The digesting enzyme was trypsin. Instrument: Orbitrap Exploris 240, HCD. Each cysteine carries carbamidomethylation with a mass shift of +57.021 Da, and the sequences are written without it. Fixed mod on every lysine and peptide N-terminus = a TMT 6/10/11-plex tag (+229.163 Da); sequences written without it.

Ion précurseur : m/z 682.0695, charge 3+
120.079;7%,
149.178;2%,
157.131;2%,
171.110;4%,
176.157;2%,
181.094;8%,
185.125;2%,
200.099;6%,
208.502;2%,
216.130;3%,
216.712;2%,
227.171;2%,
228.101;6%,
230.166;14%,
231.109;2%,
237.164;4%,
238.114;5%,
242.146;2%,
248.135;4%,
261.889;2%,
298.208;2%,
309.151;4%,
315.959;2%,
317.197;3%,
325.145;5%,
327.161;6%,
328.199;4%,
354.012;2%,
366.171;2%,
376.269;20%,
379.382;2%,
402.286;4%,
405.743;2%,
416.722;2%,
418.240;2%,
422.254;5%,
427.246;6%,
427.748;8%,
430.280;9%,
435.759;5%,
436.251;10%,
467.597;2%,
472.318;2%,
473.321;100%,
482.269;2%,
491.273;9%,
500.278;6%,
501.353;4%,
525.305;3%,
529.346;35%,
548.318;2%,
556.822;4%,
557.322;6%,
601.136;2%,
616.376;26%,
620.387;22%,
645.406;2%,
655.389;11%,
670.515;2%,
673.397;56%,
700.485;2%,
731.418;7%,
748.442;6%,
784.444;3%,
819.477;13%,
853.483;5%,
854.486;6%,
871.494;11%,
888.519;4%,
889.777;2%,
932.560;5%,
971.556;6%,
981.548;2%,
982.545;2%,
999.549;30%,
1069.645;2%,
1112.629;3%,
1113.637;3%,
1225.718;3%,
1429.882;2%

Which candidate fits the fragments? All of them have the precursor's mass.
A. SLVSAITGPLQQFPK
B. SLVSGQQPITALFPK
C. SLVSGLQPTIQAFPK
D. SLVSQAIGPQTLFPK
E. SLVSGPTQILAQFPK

Best fit: E
Compare the matched b and y ions: 9 for A, 9 for B, 13 for C, 8 for D and 16 for E.

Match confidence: firm, 99%
What each peak is: immonium F 120.079 | internal-LA-CO 157.131 | internal-LA 185.125 | internal-AQ 200.099 | internal-IL 227.171 | intact tag 230.166 | y2^2 237.164 | internal-QI 242.146 | internal-ILA 298.208 | internal-PTQ-H2O 309.151 | b1 317.197 | internal-PTQ 327.161 | y1 376.269 | a2 402.286 | b2 430.280 | y2 473.321 | a3 501.353 | b3 529.346 | b4 616.376 | y3 620.387 | a5 645.406 | b5-H2O 655.389 | b5 673.397 | y4-NH3 731.418 | y4 748.442 | y5 819.477 | b7-H2O 853.483 | b7 871.494 | y6 932.560 | a8 971.556 | b8-H2O 981.548 | b8-H2O M+1 982.545 | b8 999.549 | b9 1112.629 | b9 M+1 1113.637 | b10 1225.718